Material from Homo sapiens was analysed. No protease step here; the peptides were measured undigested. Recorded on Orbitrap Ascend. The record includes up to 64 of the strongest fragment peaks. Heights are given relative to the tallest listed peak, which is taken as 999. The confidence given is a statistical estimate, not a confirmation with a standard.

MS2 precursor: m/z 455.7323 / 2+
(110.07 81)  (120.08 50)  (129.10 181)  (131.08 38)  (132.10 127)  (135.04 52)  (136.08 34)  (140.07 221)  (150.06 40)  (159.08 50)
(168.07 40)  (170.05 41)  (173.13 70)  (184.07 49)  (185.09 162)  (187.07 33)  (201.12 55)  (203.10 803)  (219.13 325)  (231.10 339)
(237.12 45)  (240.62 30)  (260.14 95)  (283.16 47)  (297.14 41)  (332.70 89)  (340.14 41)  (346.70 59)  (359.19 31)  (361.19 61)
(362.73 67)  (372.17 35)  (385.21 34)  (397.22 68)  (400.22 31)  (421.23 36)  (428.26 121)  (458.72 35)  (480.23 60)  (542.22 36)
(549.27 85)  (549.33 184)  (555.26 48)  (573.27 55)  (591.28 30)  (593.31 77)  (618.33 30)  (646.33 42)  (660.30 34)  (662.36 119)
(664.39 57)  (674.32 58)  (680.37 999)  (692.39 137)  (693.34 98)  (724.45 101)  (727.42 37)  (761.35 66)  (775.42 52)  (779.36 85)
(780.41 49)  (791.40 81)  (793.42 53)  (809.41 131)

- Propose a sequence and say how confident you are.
  #1 TEMKTTSL (confident, 99%)

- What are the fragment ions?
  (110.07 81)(unassigned)  (120.08 50)(unassigned)  (129.10 181)(unassigned)  (131.08 38)(unassigned)  (132.10 127)(y1)  (135.04 52)(unassigned)  (136.08 34)(unassigned)  (140.07 221)(unassigned)  (150.06 40)(unassigned)  (159.08 50)(unassigned)
(168.07 40)(unassigned)  (170.05 41)(unassigned)  (173.13 70)(unassigned)  (184.07 49)(unassigned)  (185.09 162)(unassigned)  (187.07 33)(unassigned)  (201.12 55)(y2-H2O)  (203.10 803)(a2)  (219.13 325)(y2)  (231.10 339)(b2)
(237.12 45)(unassigned)  (240.62 30)(unassigned)  (260.14 95)(int. MK)  (283.16 47)(unassigned)  (297.14 41)(unassigned)  (332.70 89)(unassigned)  (340.14 41)(unassigned)  (346.70 59)(unassigned)  (359.19 31)(unassigned)  (361.19 61)(int. MKT)
(362.73 67)(unassigned)  (372.17 35)(unassigned)  (385.21 34)(unassigned)  (397.22 68)(unassigned)  (400.22 31)(unassigned)  (421.23 36)(y4)  (428.26 121)(unassigned)  (458.72 35)(unassigned)  (480.23 60)(unassigned)  (542.22 36)(unassigned)
(549.27 85)(unassigned)  (549.33 184)(y5)  (555.26 48)(unassigned)  (573.27 55)(b5-H2O)  (591.28 30)(b5)  (593.31 77)(unassigned)  (618.33 30)(unassigned)  (646.33 42)(unassigned)  (660.30 34)(unassigned)  (662.36 119)(y6-H2O)
(664.39 57)(unassigned)  (674.32 58)(b6-H2O)  (680.37 999)(y6)  (692.39 137)(unassigned)  (693.34 98)(unassigned)  (724.45 101)(unassigned)  (727.42 37)(unassigned)  (761.35 66)(b7-H2O)  (775.42 52)(unassigned)  (779.36 85)(b7)
(780.41 49)(unassigned)  (791.40 81)(y7-H2O)  (793.42 53)(unassigned)  (809.41 131)(y7)

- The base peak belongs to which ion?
  The ion y6 gives the peak at m/z 680.37; it corresponds to the last 6 residues (MKTTSL), charge 1+.

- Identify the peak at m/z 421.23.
  m/z 421.23 represents y4, namely the last 4 residues (TTSL), charge 1+.

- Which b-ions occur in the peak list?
  b2, b5 and b7.